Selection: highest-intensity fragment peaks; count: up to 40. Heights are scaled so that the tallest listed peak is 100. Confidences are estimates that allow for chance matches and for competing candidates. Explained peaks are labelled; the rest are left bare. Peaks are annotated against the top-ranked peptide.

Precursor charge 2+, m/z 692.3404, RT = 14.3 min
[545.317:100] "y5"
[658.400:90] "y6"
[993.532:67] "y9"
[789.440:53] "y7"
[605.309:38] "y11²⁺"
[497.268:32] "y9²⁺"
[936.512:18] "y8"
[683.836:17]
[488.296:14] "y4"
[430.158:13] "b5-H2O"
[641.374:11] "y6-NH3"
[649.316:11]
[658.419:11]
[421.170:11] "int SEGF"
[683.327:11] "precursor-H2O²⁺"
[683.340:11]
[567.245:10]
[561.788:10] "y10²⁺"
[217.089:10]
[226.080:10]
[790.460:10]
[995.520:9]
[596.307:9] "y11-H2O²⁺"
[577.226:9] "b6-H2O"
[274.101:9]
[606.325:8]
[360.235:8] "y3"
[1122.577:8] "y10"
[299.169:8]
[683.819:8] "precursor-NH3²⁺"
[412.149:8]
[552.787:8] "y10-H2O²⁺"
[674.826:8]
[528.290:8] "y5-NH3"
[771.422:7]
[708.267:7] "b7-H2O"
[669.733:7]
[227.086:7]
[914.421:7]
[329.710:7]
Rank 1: SSSEGFMLGQKGR, probability 99%
Elemental formula: C57H94N18O20S | Calculated mass: 1382.6612 Da | Matched intensity: 75% | Backbone bonds with an ion: 9 of 12 | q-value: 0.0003 | From protein: Svs2 protein (Semg1, Q3B802)

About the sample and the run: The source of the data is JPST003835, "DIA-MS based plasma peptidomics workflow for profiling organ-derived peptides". The origin of the sample is Mus musculus. Sample details: material: muscle; extract: endogenous peptide extract. No enzymatic digestion preceded the measurement of these peptides. For these measurements the instrument was timsTOF HT.